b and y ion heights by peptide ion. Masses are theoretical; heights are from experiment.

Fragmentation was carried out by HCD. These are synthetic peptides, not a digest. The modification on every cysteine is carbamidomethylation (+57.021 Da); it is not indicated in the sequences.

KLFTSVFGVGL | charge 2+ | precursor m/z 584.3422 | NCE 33
189.1234 / 999 "y2",
880.4927 / 679 "b8",
132.1019 / 390 "y1",
979.5612 / 370 "b9",
676.4028 / 290 "b6",
1036.5826 / 130 "b10",
823.4713 / 120 "b7",
288.1918 / 60 "y3",
389.2547 / 50 "b3",
492.2816 / 50 "y5",
577.3344 / 50 "b5",
345.2133 / 40 "y4",
440.7500 / 30 "b8^2+",
490.3024 / 30 "b4",
242.1863 / 20 "b2",
412.2393 / 20 "b7^2+",
779.4298 / 10 "y8"

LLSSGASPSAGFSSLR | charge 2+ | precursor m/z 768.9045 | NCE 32
921.4789 / 999 "y9",
1008.5109 / 509 "y10",
1310.6335 / 480 "y14",
1136.5695 / 260 "y12",
1223.6014 / 210 "y13",
227.1754 / 190 "b2",
1079.5480 / 140 "y11",
461.2431 / 120 "y9^2+",
666.3569 / 120 "y6",
824.4261 / 90 "y8",
737.3940 / 70 "y7",
175.1190 / 60 "y1",
314.2074 / 50 "b3",
462.2671 / 40 "y4",
504.7591 / 40 "y10^2+",
609.3355 / 30 "y5",
288.2030 / 20 "y2",
375.2350 / 20 "y3",
529.2980 / 20 "b6",
616.3301 / 20 "b7",
1423.7175 / 10 "y15"

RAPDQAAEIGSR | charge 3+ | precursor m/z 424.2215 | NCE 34
440.2252 / 999 "b4",
568.2838 / 869 "b5",
432.2565 / 709 "y4",
561.2991 / 659 "y5",
319.1725 / 629 "y3",
632.3362 / 519 "y6",
639.3209 / 410 "b6",
175.1190 / 220 "y1",
228.1455 / 220 "b2",
703.3734 / 190 "y7",
839.4006 / 160 "b8",
710.3580 / 140 "b7",
284.6455 / 130 "b5^2+",
320.1641 / 120 "b6^2+",
220.6162 / 50 "b4^2+",
262.1510 / 50 "y2",
163.1028 / 20 "b3^2+",
216.6319 / 20 "y4^2+"

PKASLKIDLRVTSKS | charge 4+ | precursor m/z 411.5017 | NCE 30
395.7427 / 999 "y7^2+",
106.0499 / 310 "y1",
509.7982 / 300 "y9^2+",
453.2562 / 260 "y8^2+",
427.2607 / 240 "b8^2+",
573.8457 / 180 "y10^2+",
497.3082 / 170 "b5",
673.9037 / 160 "y12^2+",
709.4223 / 160 "y13^2+",
226.1550 / 150 "b2",
234.1448 / 140 "y2",
513.3190 / 140 "b14^3+",
473.2840 / 120 "y13^3+",
515.9823 / 100 "y14^3+",
470.6207 / 90 "b13^3+",
630.3877 / 90 "y11^2+",
297.1921 / 80 "b3",
625.4032 / 80 "b6",
705.4274 / 70 "b13^2+",
905.5051 / 70 "y8",
384.2242 / 60 "b4",
313.2052 / 50 "b6^2+",
321.1768 / 50 "y3",
790.4781 / 50 "y7",
1018.5891 / 50 "y9",
339.2007 / 40 "y6^2+",
369.7473 / 30 "b7^2+",
382.8995 / 30 "y10^3+",
441.6100 / 30 "b12^3+",
449.6049 / 30 "y12^3+",
661.9114 / 30 "b12^2+",
340.2012 / 20 "y9^3+"

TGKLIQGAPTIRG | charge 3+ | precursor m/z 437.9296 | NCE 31
543.3250 / 999 "y5",
272.1661 / 380 "y5^2+",
446.2722 / 180 "y4",
671.3835 / 130 "y7",
698.4196 / 100 "b7",
345.2245 / 50 "y3",
400.2554 / 50 "b4",
513.3395 / 50 "b5",
349.7134 / 40 "b7^2+",
287.1714 / 30 "b3",
614.3621 / 30 "y6",
641.3981 / 30 "b6",
159.0764 / 20 "b2",
321.2027 / 20 "b6^2+",
769.4567 / 20 "b8",
232.1404 / 10 "y2",
605.8669 / 10 "y12^2+",
799.4421 / 10 "y8"

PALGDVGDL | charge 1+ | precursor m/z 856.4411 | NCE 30
454.2296 / 999 "b5",
169.0972 / 490 "b2",
725.3464 / 270 "b8",
282.1812 / 260 "b3",
553.2980 / 200 "b6",
339.2027 / 190 "b4",
688.3512 / 100 "y7",
403.2187 / 70 "y4",
575.2672 / 60 "y6",
304.1503 / 50 "y3",
610.3195 / 50 "b7",
247.1288 / 40 "y2",
132.1019 / 30 "y1",
518.2457 / 20 "y5",
759.3883 / 20 "y8"

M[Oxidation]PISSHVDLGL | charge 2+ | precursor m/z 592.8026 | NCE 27
442.2025 / 999 "b8^2+",
527.2553 / 619 "b10^2+",
498.7446 / 529 "b9^2+",
189.1234 / 350 "y2",
827.4258 / 260 "y8",
358.1795 / 230 "b3",
883.3978 / 230 "b8",
940.5098 / 190 "y9",
132.1019 / 170 "y1",
245.0954 / 170 "b2",
996.4819 / 150 "b9",
519.2849 / 140 "y10^2+",
1037.5626 / 140 "y10",
768.3709 / 120 "b7",
669.3025 / 100 "b6",
1053.5034 / 100 "b10",
302.2074 / 90 "y3",
740.3937 / 70 "y7",
384.6891 / 60 "b7^2+",
335.1549 / 50 "b6^2+",
417.2344 / 50 "y4",
470.7585 / 50 "y9^2+",
445.2115 / 30 "b4",
516.3028 / 30 "y5",
653.3617 / 20 "y6"

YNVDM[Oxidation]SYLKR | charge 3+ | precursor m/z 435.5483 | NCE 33
464.7315 / 999 "y7^2+",
666.3933 / 999 "y5",
175.1190 / 974 "y1",
407.2180 / 752 "y6^2+",
416.2980 / 740 "y3",
278.1135 / 715 "b2",
579.3613 / 555 "y4",
928.4557 / 555 "y7",
303.2139 / 518 "y2",
514.2657 / 493 "y8^2+",
813.4287 / 247 "y6",
333.7003 / 222 "y5^2+",
571.2872 / 210 "y9^2+",
290.1843 / 99 "y4^2+",
208.6526 / 25 "y3^2+",
377.1819 / 25 "b3",
492.2089 / 25 "b4"